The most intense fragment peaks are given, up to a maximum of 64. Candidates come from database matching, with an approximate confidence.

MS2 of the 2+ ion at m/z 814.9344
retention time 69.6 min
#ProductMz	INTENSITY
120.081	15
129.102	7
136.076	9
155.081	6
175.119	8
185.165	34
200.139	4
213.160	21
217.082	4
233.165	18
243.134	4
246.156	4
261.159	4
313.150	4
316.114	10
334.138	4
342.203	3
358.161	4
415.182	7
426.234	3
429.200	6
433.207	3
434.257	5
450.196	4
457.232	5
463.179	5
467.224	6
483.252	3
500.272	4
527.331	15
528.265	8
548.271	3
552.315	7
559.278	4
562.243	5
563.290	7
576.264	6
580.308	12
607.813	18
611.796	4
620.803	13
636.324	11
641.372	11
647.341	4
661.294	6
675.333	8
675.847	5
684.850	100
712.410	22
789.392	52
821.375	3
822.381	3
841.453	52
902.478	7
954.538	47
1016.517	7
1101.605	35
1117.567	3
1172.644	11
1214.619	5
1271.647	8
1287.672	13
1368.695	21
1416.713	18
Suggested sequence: VIEDAFIEANPALAR 0.99
Mods: none
Calculated monoisotopic mass: 1627.8570 Da
Mass error: -1.7 ppm
Explained intensity: 51%
Backbone bonds with an ion: 11 of 14
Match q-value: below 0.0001
From protein: Ribonuclease T2 (Pden_2259, A1B4A7)
Protein's organism: Paracoccus denitrificans
Order taken from the database: V1-I2, P11-L13
Peak annotations: 120.081: F immonium, 175.119: y1, 185.165: a2, 213.160: b2, 233.165: int FI-CO, 243.134: int IE, 246.156: y2, 261.159: int FI, 316.114: int EDA, 334.138: int DAF, 342.203: b3, 358.161: int IED, 429.200: int IEDA, 457.232: b4, 463.179: int EDAF, 500.272: a5, 527.331: y5, 528.265: b5, 641.372: y6, 647.341: a6, 675.333: b6, 712.410: y7, 841.453: y8, 954.538: y9, 1101.605: y10, 1172.644: y11, 1287.672: y12, 1416.713: y13

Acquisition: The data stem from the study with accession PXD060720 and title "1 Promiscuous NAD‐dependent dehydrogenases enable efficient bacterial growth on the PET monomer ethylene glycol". organism=Paracoccus denitrificans SD1. Experimental condition: material: cells. Proteolytic enzyme: trypsin. Data were collected with HCD fragmentation on Orbitrap Exploris 480.